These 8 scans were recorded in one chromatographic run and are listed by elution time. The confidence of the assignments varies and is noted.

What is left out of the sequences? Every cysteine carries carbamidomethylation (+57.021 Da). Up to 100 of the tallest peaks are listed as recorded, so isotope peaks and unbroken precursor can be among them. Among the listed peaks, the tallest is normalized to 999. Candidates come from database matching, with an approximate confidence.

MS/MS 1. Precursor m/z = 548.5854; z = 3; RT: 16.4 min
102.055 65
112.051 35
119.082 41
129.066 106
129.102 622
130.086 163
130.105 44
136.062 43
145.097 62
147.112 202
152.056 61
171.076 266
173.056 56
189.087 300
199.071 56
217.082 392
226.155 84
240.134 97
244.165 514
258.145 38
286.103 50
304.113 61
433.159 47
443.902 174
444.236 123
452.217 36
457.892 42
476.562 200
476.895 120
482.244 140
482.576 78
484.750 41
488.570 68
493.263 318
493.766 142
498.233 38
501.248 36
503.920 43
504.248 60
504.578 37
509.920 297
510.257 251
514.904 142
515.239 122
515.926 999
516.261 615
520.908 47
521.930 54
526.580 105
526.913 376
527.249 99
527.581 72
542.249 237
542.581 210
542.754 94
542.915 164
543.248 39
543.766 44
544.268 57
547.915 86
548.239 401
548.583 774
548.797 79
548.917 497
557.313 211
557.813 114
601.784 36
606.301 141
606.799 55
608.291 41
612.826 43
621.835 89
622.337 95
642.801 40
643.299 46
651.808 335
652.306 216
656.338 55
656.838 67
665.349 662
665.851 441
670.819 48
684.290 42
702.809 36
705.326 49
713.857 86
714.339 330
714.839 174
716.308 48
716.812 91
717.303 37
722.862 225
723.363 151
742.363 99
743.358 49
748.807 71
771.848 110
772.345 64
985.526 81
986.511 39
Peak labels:
p-H3PO4+++ 515.93
p+++ 548.58
y12-H3PO4++ 665.35
y1-H2O 129.10
p-H3PO4+++ isotope 516.26
y2 244.17
p+++ isotope 548.92
y12-H3PO4++ isotope 665.85
b2 217.08
b12-H3PO4++ 651.81
y12++ 714.34
y9-H3PO4++ 493.26
a2 189.09
y9++ 542.25
y13-H3PO4++ 722.86
b12-H3PO4++ isotope 652.31
y10-H3PO4++ 557.31
y1 147.11
y12+++ 476.56
y12++ isotope 714.84
y1-NH3 130.09
y13-H3PO4++ isotope 723.36
y9-H3PO4++ isotope 493.77
y13+++ 514.90
y10++ 606.30
y13+++ isotope 515.24
y12+++ isotope 476.90
y10-H3PO4++ isotope 557.81
y13++ 771.85
internal-EK-H2O 240.13
y11-H3PO4++ isotope 622.34
y9++ isotope 542.75
y11-H3PO4++ 621.84
y2-H2O 226.16
y9-H3PO4 985.53
immonium E 102.06
y13++ isotope 772.35
b3 304.11
b10-H2O++ 544.27
b2-H2O 199.07
y10++ isotope 606.80
b3-H2O 286.10
y12-H2O++ 705.33
y11++ 670.82
b4 433.16
y1-H2O isotope 130.11
b11-H2O++ 608.29
internal-EK 258.15
Assignment: TDSEKPFRGSQS(+79.97)PK (confidence 75%) or TDSEKPFRGS(+79.97)QSPK (confidence 20%)
The peaks do not settle the modification site.
Taxon: Homo sapiens

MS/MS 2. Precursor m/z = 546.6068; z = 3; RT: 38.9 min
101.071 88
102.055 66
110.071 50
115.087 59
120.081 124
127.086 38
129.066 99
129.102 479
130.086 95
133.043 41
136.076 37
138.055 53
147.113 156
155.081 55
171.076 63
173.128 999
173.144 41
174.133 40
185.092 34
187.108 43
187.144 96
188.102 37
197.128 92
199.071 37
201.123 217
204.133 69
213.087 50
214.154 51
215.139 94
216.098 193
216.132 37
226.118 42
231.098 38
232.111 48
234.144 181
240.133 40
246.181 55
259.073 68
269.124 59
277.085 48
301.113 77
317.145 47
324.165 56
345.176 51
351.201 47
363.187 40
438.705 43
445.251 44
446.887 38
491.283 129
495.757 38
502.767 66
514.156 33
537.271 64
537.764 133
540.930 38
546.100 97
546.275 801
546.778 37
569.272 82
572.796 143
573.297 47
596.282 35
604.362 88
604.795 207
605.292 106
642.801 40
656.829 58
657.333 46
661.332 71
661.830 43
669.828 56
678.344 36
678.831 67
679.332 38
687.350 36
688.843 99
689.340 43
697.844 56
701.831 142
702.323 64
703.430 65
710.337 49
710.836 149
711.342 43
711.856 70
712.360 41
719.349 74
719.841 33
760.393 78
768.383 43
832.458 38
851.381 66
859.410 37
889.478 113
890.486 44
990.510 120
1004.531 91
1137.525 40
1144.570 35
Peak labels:
y1-H2O 129.10
y10++ 604.80
b2 216.10
y1 147.11
y10-CH4SO++ 572.80
y8 990.51
y7 889.48
y10++ isotope 605.29
y1-NH3 130.09
y9++ 569.27
y11++ 661.33
y12++ 711.86
immonium E 102.06
y9-CH4SO++ 537.27
y10-CH4SO++ isotope 573.30
b3 317.15
y7 isotope 890.49
y11++ isotope 661.83
y12++ isotope 712.36
y9 1137.53
y8++ 495.76
p-NH3+++ 540.93
a2 188.10
b2-NH3 199.07
y10-NH3++ 596.28
Assignment: TNTLAM(+15.99)TEEEKNIK (confidence 95%)
Calculated monoisotopic mass: 1636.7978 Da; Share of listed intensity explained: 27%; Taxon: Homo sapiens
Probably mixed in: TVEM(+15.99)RDGEVIKESK/3 at m/z 546.28, with b2 201.12, y2 234.14, y3 363.19, y4 491.28, y5 604.36, y6 703.43

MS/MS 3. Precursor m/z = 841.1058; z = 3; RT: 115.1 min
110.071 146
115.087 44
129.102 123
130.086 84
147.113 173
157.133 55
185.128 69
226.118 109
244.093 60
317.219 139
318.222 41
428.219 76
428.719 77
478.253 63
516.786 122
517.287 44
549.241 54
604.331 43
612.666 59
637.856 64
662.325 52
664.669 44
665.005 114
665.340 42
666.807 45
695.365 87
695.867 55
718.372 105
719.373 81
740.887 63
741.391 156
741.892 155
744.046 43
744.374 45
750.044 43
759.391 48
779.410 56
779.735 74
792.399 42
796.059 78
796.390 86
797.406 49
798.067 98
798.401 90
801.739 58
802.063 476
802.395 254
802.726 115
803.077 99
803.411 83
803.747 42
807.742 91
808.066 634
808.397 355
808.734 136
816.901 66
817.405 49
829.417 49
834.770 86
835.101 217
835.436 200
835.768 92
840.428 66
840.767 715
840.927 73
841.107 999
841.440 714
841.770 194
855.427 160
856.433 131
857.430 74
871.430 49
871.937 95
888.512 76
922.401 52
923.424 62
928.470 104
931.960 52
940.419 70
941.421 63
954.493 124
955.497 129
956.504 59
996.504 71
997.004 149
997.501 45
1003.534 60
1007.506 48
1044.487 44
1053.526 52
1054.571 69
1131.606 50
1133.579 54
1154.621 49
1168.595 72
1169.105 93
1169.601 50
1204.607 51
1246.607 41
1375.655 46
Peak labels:
p-NH3+++ 835.10
p-NH3+++ isotope 835.44
y1 147.11
immonium H 110.07
y15++ 955.50
y1-H2O 129.10
b9++ 516.79
y20+++ 803.08
y19++ isotope 1169.11
p-NH3+++ 2nd isotope 835.77
b12++ 695.37
p-H2O+++ 834.77
y1-NH3 130.09
y20+++ isotope 803.41
y7 888.51
y19++ 1168.60
b2 185.13
b14++ 816.90
b11++ 637.86
b16-NH3++ 923.42
y8 1003.53
b12++ isotope 695.87
a2 157.13
b16++ 931.96
y19++ 2nd isotope 1169.60
y9 1131.61
b14++ isotope 817.41
b13++ 759.39
y11 1375.66
b9++ isotope 517.29
b18-NH3++ 1044.49
y20+++ 2nd isotope 803.75
y10 1246.61
Assignment: IAANQLRHQLEDQDTEIERLK at M+1 (confidence 99%)
Calculated monoisotopic mass: 2519.3092 Da; Share of listed intensity explained: 24%; Taxon: Homo sapiens

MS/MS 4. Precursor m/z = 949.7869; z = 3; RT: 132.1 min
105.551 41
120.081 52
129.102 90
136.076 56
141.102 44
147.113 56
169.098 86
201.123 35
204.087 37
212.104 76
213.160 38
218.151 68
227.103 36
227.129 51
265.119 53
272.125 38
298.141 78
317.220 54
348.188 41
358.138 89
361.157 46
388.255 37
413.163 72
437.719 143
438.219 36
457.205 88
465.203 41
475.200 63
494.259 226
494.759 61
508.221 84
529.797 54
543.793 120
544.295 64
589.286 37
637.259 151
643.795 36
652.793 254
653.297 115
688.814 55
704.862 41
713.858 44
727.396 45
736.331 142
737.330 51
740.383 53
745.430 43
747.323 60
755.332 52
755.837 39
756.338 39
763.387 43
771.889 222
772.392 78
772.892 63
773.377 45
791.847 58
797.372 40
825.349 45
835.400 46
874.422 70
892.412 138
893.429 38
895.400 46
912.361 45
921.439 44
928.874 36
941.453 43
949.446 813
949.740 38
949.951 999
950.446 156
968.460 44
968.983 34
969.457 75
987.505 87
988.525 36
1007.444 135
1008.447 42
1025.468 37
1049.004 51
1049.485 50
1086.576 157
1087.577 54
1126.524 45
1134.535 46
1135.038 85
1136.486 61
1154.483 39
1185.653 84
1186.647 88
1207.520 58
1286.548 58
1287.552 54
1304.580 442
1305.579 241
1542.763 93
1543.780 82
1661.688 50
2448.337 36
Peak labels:
y12 1304.58
y12++ 652.79
y12 isotope 1305.58
b8++ 494.26
b14++ 771.89
b9 1086.58
y5 637.26
b7++ 437.72
y6 736.33
y8 892.41
y9 1007.44
b9++ 543.79
y12++ isotope 653.30
b14 1542.76
y1-H2O 129.10
internal-GDNA 358.14
b10 isotope 1186.65
b8 987.51
internal-AP 169.10
y4 508.22
b10 1185.65
b14++ isotope 772.39
internal-PAE 298.14
b18-NH3++ 969.46
internal-PAED 413.16
b7 874.42
b9++ isotope 544.30
b14++ 2nd isotope 772.89
b8++ isotope 494.76
y10 1136.49
y12-H2O 1286.55
y11 1207.52
y1 147.11
y12-H2O isotope 1287.55
b9 isotope 1087.58
y6 isotope 737.33
y16 1661.69
y7 835.40
b6 727.40
internal-AP-CO 141.10
b14-NH3++ 763.39
y9 isotope 1008.45
y3 348.19
internal-LV 213.16
internal-VGD 272.13
y12-H2O++ 643.80
b7++ isotope 438.22
b18-H2O++ 968.98
Assignment: TLRCPVM(+15.99)LVVGDNAPAEDGVVECNSK at M+1 (confidence 98%)
Calculated monoisotopic mass: 2845.3409 Da; Share of listed intensity explained: 52%; Taxon: Homo sapiens

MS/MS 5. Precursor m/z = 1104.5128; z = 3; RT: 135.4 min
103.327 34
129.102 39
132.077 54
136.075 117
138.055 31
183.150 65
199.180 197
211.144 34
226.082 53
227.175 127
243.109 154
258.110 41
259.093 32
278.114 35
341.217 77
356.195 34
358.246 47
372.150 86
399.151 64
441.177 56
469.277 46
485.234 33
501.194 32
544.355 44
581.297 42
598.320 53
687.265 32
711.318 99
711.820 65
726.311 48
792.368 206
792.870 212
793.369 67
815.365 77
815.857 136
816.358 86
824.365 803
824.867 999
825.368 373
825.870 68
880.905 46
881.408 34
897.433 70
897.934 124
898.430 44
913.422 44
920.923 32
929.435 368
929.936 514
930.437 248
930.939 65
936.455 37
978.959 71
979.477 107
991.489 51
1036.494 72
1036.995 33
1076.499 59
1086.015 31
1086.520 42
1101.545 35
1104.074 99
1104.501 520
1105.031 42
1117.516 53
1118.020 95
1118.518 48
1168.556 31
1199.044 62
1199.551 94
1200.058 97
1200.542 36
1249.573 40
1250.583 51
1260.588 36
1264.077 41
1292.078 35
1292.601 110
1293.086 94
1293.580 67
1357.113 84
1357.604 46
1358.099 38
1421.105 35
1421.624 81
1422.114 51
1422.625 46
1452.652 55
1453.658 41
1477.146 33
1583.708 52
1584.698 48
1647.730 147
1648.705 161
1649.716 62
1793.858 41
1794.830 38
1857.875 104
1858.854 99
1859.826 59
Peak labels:
y14++ isotope 824.87
y14++ 824.37
y16++ isotope 929.94
y14++ 2nd isotope 825.37
y16++ 929.44
y16++ 2nd isotope 930.44
y14-CH4SO++ isotope 792.87
y14-CH4SO++ 792.37
a2 199.18
internal-NQ 243.11
y14 1647.73
y14-NH3++ 815.86
b2 227.18
y16-CH4SO++ isotope 897.93
immonium Y 136.08
y16 1857.88
y12++ 711.32
y20++ 2nd isotope 1200.06
y19++ isotope 1118.02
y20++ isotope 1199.55
internal-NQE 372.15
y14-NH3++ isotope 816.36
y12 1421.62
b3 341.22
y14-H2O++ 815.37
y17++ 978.96
y16-CH4SO++ 897.43
y14++ 3rd isotope 825.87
y14-CH4SO++ 2nd isotope 793.37
internal-PI-CO 183.15
y12++ isotope 711.82
y16++ 3rd isotope 930.94
internal-PEGD 399.15
y20++ 1199.04
b9 1076.50
internal-YYN 441.18
b12 1452.65
y19++ 1117.52
b5 598.32
y10 isotope 1250.58
y8 991.49
y19++ 2nd isotope 1118.52
y12 isotope 1422.63
b4 469.28
y15++ 880.91
y4 544.36
b8 913.42
y16-CH4SO++ 2nd isotope 898.43
b5-NH3 581.30
b12 isotope 1453.66
y16-CH4SO 1793.86
y10 1249.57
y1-H2O 129.10
internal-YN 278.11
y22++ 1292.08
y24++ 1421.11
y15++ isotope 881.41
internal-PI 211.14
internal-LNQE 485.23
y16-NH3++ 920.92
internal-EE 259.09
internal-NQEE 501.19
Assignment: LLNQEEGEYYNVPIPEGDEEGNM(+15.99)ELRQK at M+2 (confidence 99%)
Calculated monoisotopic mass: 3308.5143 Da; Share of listed intensity explained: 74%; Taxon: Homo sapiens

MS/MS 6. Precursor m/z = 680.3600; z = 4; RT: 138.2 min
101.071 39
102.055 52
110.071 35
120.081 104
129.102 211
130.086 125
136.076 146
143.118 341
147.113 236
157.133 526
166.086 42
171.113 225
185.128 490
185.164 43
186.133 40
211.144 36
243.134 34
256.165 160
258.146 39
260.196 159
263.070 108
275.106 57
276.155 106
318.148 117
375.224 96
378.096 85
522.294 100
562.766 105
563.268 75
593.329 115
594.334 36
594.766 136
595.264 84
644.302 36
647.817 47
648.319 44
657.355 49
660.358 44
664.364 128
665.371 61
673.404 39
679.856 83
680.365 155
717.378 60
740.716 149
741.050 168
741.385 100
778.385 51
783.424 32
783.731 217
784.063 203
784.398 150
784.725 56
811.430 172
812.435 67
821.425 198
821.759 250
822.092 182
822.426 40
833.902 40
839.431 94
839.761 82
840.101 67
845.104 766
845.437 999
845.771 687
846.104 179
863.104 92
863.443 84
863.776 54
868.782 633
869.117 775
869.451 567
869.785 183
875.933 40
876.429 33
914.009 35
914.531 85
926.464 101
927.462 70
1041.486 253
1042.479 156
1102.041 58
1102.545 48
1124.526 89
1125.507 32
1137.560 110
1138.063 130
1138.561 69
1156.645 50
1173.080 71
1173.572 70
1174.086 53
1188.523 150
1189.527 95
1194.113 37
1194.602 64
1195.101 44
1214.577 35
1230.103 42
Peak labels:
y21+++ isotope 845.44
y22+++ isotope 869.12
y21+++ 845.10
y21+++ 2nd isotope 845.77
y22+++ 868.78
y22+++ 2nd isotope 869.45
a2 157.13
b2 185.13
y20+++ isotope 821.76
y1 147.11
y19+++ 783.73
y1-H2O 129.10
y19+++ isotope 784.06
y20+++ 821.43
y22+++ 3rd isotope 869.79
y20+++ 2nd isotope 822.09
y21+++ 3rd isotope 846.10
y18+++ isotope 741.05
b3 256.17
y2 260.20
y19+++ 2nd isotope 784.40
y18+++ 740.72
immonium Y 136.08
y1-NH3 130.09
y18+++ 2nd isotope 741.39
y7 914.53
y11++ 717.38
immonium E 102.06
y9 1156.65
y10++ 660.36
y14++ 875.93
y20+++ 3rd isotope 822.43
b2 isotope 186.13
immonium Q 101.07
y5 673.40
internal-LE 243.13
y14++ isotope 876.43
Assignment: IAALEARLEESTNYNQQLRQELK at M+1 (confidence 99%)
Calculated monoisotopic mass: 2716.4144 Da; Share of listed intensity explained: 63%; Taxon: Homo sapiens

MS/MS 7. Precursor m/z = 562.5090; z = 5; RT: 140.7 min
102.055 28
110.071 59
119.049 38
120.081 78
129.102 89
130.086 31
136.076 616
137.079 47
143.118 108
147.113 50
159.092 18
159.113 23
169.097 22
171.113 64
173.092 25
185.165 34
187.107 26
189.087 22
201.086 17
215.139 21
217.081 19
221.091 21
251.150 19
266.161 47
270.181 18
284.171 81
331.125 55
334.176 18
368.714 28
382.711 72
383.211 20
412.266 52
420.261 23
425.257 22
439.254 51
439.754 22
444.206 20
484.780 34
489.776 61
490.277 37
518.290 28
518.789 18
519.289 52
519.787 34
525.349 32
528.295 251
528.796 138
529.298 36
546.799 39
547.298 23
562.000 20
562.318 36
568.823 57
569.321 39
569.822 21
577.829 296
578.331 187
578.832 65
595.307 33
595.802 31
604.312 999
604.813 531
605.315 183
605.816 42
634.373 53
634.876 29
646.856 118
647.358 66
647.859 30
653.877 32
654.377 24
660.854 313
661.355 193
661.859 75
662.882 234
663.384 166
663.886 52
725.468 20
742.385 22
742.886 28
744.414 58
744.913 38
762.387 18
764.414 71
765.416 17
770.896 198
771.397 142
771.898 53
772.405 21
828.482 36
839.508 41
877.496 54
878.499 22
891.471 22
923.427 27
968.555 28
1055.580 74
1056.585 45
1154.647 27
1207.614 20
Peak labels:
b12++ 604.31
immonium Y 136.08
b12++ isotope 604.81
b13++ 660.85
y10++ 577.83
y9++ 528.30
y12++ 662.88
b15++ 770.90
b13++ isotope 661.36
y10++ isotope 578.33
b12++ 2nd isotope 605.32
y12++ isotope 663.38
b15++ isotope 771.40
y9++ isotope 528.80
internal-GI-CO 143.12
y1-H2O 129.10
y2 284.17
b13++ 2nd isotope 661.86
y9 1055.58
b7++ 382.71
b7 764.41
y10++ 2nd isotope 578.83
internal-GI 171.11
b9++ 489.78
immonium H 110.07
y13++ 744.41
y10-H2O++ 568.82
internal-SEN 331.13
b8 877.50
y11++ 634.37
b15++ 2nd isotope 771.90
y12++ 2nd isotope 663.89
y3 412.27
y9-H2O++ 519.29
b8++ 439.25
y1 147.11
immonium Y isotope 137.08
y2-H2O 266.16
y9 isotope 1056.59
b12++ 3rd isotope 605.82
y7 839.51
b11++ 546.80
y10-H2O++ isotope 569.32
y13++ isotope 744.91
b9++ isotope 490.28
y9++ 2nd isotope 529.30
y8++ 484.78
y9-H2O++ isotope 519.79
b12-H2O++ 595.31
y12-H2O++ 653.88
y4 525.35
y1-NH3 130.09
y11++ isotope 634.88
immonium E 102.06
b10++ 518.29
y8 968.56
b14++ isotope 742.89
y10 1154.65
internal-VS 187.11
y12-H2O++ isotope 654.38
y7++ 420.26
internal-VS-CO 159.11
b11++ isotope 547.30
b8++ isotope 439.75
internal-VS-H2O 169.10
internal-SE-CO 189.09
b14++ 742.39
b8 isotope 878.50
y10-H2O++ 2nd isotope 569.82
b15++ 3rd isotope 772.41
internal-IT 215.14
internal-YG 221.09
y6 725.47
b12 1207.61
b7++ isotope 383.21
internal-ENSL 444.21
internal-HI 251.15
internal-SE 217.08
internal-GIV 270.18
b15-NH3++ 762.39
internal-IYG 334.18
b10++ isotope 518.79
b7 isotope 765.42
Assignment: NLRVGSHITGGDIYGIVSENSLIKHK at M+1 (confidence 99%)
Calculated monoisotopic mass: 2806.5090 Da; Share of listed intensity explained: 92%; Taxon: Homo sapiens

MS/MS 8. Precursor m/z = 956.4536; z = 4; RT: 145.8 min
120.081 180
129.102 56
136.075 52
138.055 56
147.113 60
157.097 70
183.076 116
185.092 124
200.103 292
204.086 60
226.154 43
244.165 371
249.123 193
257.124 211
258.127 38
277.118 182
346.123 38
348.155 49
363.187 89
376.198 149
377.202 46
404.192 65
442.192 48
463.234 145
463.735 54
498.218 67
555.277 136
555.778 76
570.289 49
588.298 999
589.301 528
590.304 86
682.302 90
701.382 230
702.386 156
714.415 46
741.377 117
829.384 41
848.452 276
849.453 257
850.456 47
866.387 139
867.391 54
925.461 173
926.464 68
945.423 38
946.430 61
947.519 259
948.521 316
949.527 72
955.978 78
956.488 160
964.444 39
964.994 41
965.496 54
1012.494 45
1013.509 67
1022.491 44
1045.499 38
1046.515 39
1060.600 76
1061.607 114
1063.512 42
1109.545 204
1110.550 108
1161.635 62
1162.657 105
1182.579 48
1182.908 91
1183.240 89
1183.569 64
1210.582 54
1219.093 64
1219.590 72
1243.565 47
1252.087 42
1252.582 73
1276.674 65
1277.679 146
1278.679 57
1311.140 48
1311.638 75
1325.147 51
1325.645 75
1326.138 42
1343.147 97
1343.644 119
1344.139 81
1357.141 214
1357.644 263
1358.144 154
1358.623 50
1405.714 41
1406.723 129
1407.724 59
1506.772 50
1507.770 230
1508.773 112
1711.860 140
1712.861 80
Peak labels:
y2 244.17
b23++ isotope 1357.64
b23++ 1357.14
y11 1109.55
a2 249.12
b2 277.12
immonium F 120.08
y9 925.46
b23++ 2nd isotope 1358.14
y9++ 463.23
y11++ 555.28
y14 1406.72
y7 741.38
y11 isotope 1110.55
y32+++ isotope 1182.91
y32+++ 2nd isotope 1183.24
y11++ isotope 555.78
y9 isotope 926.46
internal-PSPTD 498.22
y32+++ 3rd isotope 1183.57
y1 147.11
y14 isotope 1407.72
y1-H2O 129.10
y9++ isotope 463.74
immonium Y 136.08
b3 348.16
y32+++ 1182.58
b21-NH3++ 1243.57
y10 1012.49
y2-H2O 226.15
Assignment: FEACNYPLELYERVRM(+15.99)GPSSSPIPSPSPSPTDPK at M+1 (confidence 40%) or FEACNYPLELYERVRMGP(+15.99)SSSPIPSPSPSPTDPK at M+1 (confidence 30%) or FEACN(+0.98)YPLELYERVRM(+15.99)GPSSSPIPSPSPSPTDPK (confidence 10%) or FEACNYPLELYERVRMGPSSSP(+15.99)IPSPSPSPTDPK at M+1 (confidence 5%)
Taxon: Homo sapiens

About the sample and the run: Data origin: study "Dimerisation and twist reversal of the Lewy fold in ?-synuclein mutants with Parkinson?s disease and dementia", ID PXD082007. The biological source of the sample is Homo sapiens. Sample conditions: material: brain; extract: sarkosyl-insoluble fraction; method: label-free LC-MS/MS, Q Exactive Plus. Proteins were cut into peptides with trypsin. Fragmentation used: HCD.